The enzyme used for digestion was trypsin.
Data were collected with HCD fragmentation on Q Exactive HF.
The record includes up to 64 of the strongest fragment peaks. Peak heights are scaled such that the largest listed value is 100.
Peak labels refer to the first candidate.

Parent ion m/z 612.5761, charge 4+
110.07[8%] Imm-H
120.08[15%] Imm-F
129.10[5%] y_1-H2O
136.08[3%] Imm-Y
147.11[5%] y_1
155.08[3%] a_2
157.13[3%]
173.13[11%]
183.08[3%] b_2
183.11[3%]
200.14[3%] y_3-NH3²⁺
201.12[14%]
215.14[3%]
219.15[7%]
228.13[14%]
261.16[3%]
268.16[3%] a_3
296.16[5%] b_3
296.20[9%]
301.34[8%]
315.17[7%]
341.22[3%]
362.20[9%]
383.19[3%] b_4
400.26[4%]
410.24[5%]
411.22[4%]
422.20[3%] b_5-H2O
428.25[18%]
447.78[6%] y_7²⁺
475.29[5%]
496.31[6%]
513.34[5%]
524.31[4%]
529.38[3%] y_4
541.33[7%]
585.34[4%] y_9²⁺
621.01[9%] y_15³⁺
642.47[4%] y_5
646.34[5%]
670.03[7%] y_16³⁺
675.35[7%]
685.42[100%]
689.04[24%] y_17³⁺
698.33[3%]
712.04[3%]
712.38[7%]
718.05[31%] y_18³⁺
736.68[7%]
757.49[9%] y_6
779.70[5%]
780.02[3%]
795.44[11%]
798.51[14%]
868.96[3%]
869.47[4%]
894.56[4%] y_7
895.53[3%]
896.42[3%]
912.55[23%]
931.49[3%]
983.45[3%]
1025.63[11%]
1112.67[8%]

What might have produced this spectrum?
  [Gln->pyro-Glu]-QALSGFGYRLSDQFHDILIRK (0.99)
Likely interfering peptide: LSLNIPIITGGK, charge 2, m/z 613.38; its peaks: b_2 201.12, y_3 261.16, y_4 362.20, b_4 428.25, y_5 475.29, b_5 541.33, y_7 685.42, y_8 798.51, y_9 912.55, y_10 1025.63